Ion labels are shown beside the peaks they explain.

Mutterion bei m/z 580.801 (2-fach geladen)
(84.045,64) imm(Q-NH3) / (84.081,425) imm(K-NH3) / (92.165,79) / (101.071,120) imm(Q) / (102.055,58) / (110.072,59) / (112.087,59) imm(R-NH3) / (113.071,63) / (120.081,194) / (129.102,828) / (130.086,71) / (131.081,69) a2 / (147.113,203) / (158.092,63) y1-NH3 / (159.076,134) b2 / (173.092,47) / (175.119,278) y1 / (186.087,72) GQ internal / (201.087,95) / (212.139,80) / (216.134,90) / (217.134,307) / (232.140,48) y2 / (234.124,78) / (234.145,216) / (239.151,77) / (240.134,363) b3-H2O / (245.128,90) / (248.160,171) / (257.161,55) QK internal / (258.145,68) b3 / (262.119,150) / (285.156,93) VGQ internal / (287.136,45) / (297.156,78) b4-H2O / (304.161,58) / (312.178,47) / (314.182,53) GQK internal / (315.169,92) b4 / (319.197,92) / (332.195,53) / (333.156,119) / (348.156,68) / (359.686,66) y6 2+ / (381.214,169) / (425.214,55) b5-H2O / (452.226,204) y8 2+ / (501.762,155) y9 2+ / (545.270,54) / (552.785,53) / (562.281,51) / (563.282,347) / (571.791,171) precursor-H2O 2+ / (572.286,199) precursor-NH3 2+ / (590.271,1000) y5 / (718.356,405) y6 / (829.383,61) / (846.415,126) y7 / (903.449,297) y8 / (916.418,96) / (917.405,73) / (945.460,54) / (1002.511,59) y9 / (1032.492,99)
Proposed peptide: GTVGQKPTC(+57.02)GR 90%
Formula: C46H81N17O16S; Intensity explained: 52%; Bond coverage: 7 of 10; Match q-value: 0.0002; Source protein: Protein phosphatase 1 regulatory subunit 1B (Ppp1r1b, Q60829); Location: 140-150; Organism: Mus musculus; Stretches of unproven order: G1-T2, P7-C9

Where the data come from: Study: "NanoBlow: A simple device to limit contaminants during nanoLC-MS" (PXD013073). The material is from Mus musculus. Sample conditions: material: brain tryptic digest; dose: 500 ng peptide injected. Proteins were proteolysed with trypsin. Spectra were acquired by HCD fragmentation; the instrument was Q Exactive.